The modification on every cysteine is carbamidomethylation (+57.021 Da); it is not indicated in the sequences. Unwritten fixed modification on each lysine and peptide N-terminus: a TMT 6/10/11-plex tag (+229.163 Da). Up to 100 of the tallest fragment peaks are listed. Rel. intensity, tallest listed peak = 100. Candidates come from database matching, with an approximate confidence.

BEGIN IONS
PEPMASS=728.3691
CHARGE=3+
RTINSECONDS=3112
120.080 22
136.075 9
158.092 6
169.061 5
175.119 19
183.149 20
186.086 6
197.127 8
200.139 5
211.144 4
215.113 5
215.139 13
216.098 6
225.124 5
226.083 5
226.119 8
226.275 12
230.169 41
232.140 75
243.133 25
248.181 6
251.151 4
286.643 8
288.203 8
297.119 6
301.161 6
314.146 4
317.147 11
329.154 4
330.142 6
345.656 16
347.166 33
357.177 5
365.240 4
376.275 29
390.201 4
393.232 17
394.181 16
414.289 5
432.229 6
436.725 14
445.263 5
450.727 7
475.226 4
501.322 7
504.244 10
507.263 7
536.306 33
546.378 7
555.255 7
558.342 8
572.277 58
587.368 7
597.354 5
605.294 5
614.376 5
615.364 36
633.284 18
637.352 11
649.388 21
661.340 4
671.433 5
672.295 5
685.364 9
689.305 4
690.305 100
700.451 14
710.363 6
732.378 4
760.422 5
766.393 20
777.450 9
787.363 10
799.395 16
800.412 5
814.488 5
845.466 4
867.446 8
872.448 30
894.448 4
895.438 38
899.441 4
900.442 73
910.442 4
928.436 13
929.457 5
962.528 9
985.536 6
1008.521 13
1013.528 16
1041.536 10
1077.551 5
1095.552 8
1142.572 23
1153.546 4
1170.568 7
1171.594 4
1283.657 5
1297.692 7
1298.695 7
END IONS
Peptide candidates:
* CNEGPILELENLPQN[Deamidated]GR [99%]
Cleavages seen: 16 of 16; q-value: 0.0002; Organism: Homo sapiens; Neutral mass: 2182.085 Da; Residues whose order the peaks leave open: none
Assignments:
| m/z | ion |
|---|---|
| 175.119 | y1+ |
| 232.140 | y2+ |
| 347.166 | y3+ |
| 475.226 | y4+ |
| 572.277 | y5+ |
| 286.643 | y5++ |
| 685.364 | y6+ |
| 799.395 | y7+ |
| 928.436 | y8+ |
| 1041.536 | y9+ |
| 1170.568 | y10+ |
| 1283.657 | y11+ |
| 390.201 | b1+ |
| 504.244 | b2+ |
| 633.284 | b3+ |
| 690.305 | b4+ |
| 787.363 | b5+ |
| 900.442 | b6+ |
| 1013.528 | b7+ |
| 1142.572 | b8+ |
| 158.092 | y1-NH3+ |
| 215.113 | y2-NH3+ |
| 329.154 | y3-H2O+ |
| 330.142 | y3-NH3+ |
| 555.255 | y5-NH3+ |
| 910.442 | y8-H2O+ |
| 1153.546 | y10-NH3+ |
| 672.295 | b4-H2O+ |
| 605.294 | a3+ |
| 872.448 | a6+ |
| 985.536 | a7+ |
| 183.149 | internal PI-CO |
| 211.144 | internal PI |
| 215.139 | internal LE-CO |
| 225.124 | internal LE-H2O |
| 226.119 | internal PQ |
| 243.133 | internal LE |
| 357.177 | internal LEN |
| 230.169 | cleaved tag |

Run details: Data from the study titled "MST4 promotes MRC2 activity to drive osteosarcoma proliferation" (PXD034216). In terms of species, the sample is from Homo sapiens. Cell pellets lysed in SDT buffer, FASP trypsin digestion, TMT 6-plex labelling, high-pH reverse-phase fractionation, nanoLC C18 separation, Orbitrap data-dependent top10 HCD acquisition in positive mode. The protease here was trypsin. Fragmentation: HCD; instrument: Orbitrap Fusion.